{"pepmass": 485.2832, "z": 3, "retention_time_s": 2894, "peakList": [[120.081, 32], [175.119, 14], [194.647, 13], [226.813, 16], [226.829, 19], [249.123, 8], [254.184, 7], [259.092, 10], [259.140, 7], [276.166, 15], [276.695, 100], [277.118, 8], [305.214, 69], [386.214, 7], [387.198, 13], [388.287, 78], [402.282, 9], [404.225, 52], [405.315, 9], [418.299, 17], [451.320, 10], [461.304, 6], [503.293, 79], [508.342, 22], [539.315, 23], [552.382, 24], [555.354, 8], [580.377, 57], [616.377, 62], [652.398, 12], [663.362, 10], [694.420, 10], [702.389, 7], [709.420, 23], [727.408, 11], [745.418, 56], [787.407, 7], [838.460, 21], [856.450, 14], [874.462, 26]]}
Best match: K(tmtpro)FEELVQTR, 0.99
Formula: C59[13C]7H109N15[15N]2O19
Theoretical neutral mass: 1452.8261 Da
Precursor error: +1.1 ppm
Bond coverage: 7 of 8
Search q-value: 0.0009
Neutral mass: 1452.828 Da
Residues whose order the peaks leave open: K1-F2
Fragment ions:
ion	m/z
y1 +R	175.12
y2 +T	276.17
y3 +Q	404.23
y4 +V	503.29
y5 +L	616.38
y6 +E	745.42
y7 +E	874.46
b2 +K(tmtpro)F	580.38
b3 +E	709.42
b4 +E	838.46
y2-NH3	259.14
y3-H2O	386.21
y3-NH3	387.20
y6-H2O	727.41
y7-H2O	856.45
a1	405.32
a2	552.38
int(FE-CO)	249.12
int(EE)	259.09
int(FE)	277.12
immonium F	120.08
tag ion	305.21

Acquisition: Protein cleavage by trypsin. Instrument used: Orbitrap Fusion Lumos.